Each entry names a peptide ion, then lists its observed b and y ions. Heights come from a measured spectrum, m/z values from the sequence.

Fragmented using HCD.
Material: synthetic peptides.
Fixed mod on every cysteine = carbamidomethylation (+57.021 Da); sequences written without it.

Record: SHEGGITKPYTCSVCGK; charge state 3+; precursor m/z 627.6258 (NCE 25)
204.134/4 <y2>;225.098/75 <b2>;354.141/29 <b3>;364.165/4 <y3>;536.234/42 <y9²⁺>;
581.268/12 <b6>;600.281/4 <y10²⁺>;650.805/8 <y11²⁺>;682.315/17 <b7>;710.296/4 <y6>;
735.858/8 <y13²⁺>;764.368/46 <y14²⁺>;810.410/12 <b8>;811.344/8 <y7>;828.890/100 <y15²⁺>;
974.407/4 <y8>;1071.460/25 <y9>

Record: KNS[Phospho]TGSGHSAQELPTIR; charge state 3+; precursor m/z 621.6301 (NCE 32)
175.119/29 <y1>;243.145/20 <b2>;243.655/8 <y4²⁺>;425.166/31 <b8²⁺>;468.682/28 <b9²⁺>;
486.303/100 <y4>;504.201/8 <b10²⁺>;568.230/17 <b11²⁺>;576.312/9 <y10²⁺>;599.388/48 <y5>;
632.751/23 <b12²⁺>;676.849/16 <y13²⁺>;689.293/16 <b13²⁺>;727.373/31 <y14²⁺>;728.430/59 <y6>;
810.872/16 <y15²⁺>;856.489/69 <y7>;927.526/55 <y8>;1014.558/71 <y9>

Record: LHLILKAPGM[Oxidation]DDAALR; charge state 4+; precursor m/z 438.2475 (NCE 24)
144.605/2 <y2²⁺>;175.119/19 <y1>;180.124/6 <y3²⁺>;215.642/5 <y4²⁺>;251.150/33 <b2>;
288.203/60 <y2>;296.201/2 <b8³⁺>;359.240/95 <y3>;359.752/5 <b6²⁺>;364.234/31 <b3>;
395.271/11 <b7²⁺>;402.562/9 <b11³⁺>;430.277/100 <y4>;440.904/9 <b12³⁺>;443.797/6 <b8²⁺>;
472.308/81 <b9²⁺>;477.318/24 <b4>;481.224/4 <y9²⁺>;516.743/2 <y10²⁺>;545.304/19 <y5>;
545.826/27 <b10²⁺>;590.402/15 <b5>;603.339/23 <b11²⁺>;660.331/24 <y6>;660.853/46 <b12²⁺>;
696.371/15 <b13²⁺>;789.535/3 <b7>

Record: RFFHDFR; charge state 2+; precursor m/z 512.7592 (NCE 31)
175.119/9 <y1>;304.177/1 <b2>;322.187/100 <y2>;352.169/4 <b5²⁺>;451.245/1 <b3>;
574.273/2 <y4>;588.304/3 <b4>;703.331/72 <b5>;721.342/3 <y5>;850.399/3 <b6>;
868.410/5 <y6>

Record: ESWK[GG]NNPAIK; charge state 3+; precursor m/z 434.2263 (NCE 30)
147.113/28 <y1>;214.647/37 <y4²⁺>;217.082/4 <b2>;260.197/25 <y2>;271.668/1 <y5²⁺>;
331.234/20 <y3>;428.287/100 <y4>;449.759/4 <y7²⁺>;542.330/11 <y5>;542.799/4 <y8²⁺>;
645.299/2 <b4>;656.373/19 <y6>;759.342/2 <b5>;898.510/2 <y7>

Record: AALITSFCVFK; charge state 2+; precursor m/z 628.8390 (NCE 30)
143.081/13 <b2>;147.113/7 <y1>;256.166/60 <b3>;294.181/10 <y2>;369.250/6 <b4>;
393.250/3 <y3>;444.718/2 <y7²⁺>;470.297/3 <b5>;553.280/9 <y4>;700.349/18 <y5>;
787.381/39 <y6>;888.428/100 <y7>;1001.512/41 <y8>;1114.597/10 <y9>

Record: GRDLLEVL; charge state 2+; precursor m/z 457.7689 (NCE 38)
132.102/33 <y1>;231.170/12 <y2>;329.157/26 <b3>;442.241/35 <b4>;555.325/36 <b5>;
684.367/100 <b6>;783.436/5 <b7>

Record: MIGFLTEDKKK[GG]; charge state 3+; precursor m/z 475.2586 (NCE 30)
245.132/10 <b2>;261.156/12 <y1>;302.153/3 <b3>;316.690/1 <y4²⁺>;381.211/1 <y5²⁺>;
389.251/7 <y2>;431.735/17 <y6²⁺>;488.277/26 <y7²⁺>;517.346/10 <y3>;561.811/21 <y8²⁺>;
562.306/11 <b5>;582.310/2 <b10²⁺>;590.322/100 <y9²⁺>;632.373/12 <y4>;646.864/29 <y10²⁺>;
761.415/17 <y5>;862.463/41 <y6>;975.547/11 <y7>;1179.637/1 <y9>

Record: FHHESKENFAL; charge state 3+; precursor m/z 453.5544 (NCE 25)
132.102/78 <y1>;203.139/18 <y2>;276.122/2 <b4²⁺>;285.135/25 <b2>;422.194/8 <b3>;
505.228/15 <b8²⁺>;551.236/6 <b4>;578.762/70 <b9²⁺>;614.281/100 <b10²⁺>;638.268/6 <b5>;
766.363/4 <b6>;895.406/3 <b7>

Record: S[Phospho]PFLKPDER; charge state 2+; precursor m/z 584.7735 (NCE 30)
175.119/13 <y1>;304.162/100 <y2>;322.672/4 <y5²⁺>;412.127/11 <b3>;452.748/15 <y7²⁺>;
501.274/47 <y8²⁺>;516.241/42 <y4>;644.336/27 <y5>;757.420/77 <y6>;865.386/9 <b7>;
904.489/8 <y7>